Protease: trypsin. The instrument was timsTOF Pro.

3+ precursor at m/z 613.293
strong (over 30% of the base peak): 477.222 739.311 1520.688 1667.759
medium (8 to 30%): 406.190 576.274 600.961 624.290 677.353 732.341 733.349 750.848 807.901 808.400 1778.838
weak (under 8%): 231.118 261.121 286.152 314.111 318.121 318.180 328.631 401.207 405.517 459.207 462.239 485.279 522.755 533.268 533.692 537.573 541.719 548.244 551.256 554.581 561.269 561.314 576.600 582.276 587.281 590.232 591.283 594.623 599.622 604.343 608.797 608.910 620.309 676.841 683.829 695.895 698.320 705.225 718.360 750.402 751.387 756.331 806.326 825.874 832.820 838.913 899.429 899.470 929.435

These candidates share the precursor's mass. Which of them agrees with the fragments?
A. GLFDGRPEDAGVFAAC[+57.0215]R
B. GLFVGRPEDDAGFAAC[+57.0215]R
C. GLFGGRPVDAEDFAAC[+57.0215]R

C: GLFGGRPVDAEDFAAC[+57.0215]R.

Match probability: 0.99
Peak labels:
286.152,b_6-NH3^2
318.121,y_2-NH3
318.180,b_3
406.190,y_3
477.222,y_4
624.290,y_5
732.341,y_13^2
739.311,y_6
825.874,y_15-NH3^2
899.470,b_9
1520.688,y_14
1667.759,y_15